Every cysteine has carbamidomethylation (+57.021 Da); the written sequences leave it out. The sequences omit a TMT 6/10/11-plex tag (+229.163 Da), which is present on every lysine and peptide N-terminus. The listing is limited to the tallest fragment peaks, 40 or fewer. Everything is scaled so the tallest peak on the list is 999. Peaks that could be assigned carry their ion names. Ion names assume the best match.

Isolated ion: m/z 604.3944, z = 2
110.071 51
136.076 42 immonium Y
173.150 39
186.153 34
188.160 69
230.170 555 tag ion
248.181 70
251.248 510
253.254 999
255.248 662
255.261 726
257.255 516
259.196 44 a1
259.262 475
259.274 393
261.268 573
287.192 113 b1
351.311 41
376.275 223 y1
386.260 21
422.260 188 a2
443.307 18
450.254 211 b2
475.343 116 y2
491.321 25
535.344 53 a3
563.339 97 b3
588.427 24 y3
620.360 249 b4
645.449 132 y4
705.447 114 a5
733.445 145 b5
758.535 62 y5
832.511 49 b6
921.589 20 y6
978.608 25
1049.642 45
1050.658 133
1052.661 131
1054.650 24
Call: GYIGIVK (prob. 0.99)
Modifications: only the fixed ones
Elemental formula: C52[13C]8H100N10[15N]2O13
Error: +0.0 ppm
Matched intensity: 30%
Measured neutral mass: 1206.774 Da

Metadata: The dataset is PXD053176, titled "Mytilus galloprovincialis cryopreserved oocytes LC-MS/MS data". The sample originates from Mytilus galloprovincialis. Recorded for this sample: material: oocytes; multiplexed conditions: seawater control, DMSO 1.5 M, ethylene glycol 1.5 M, each cryoprotectant with flash freezing or monitored slow freezing; fraction: 7. Digest: trypsin. Source instrument: LTQ Orbitrap Elite.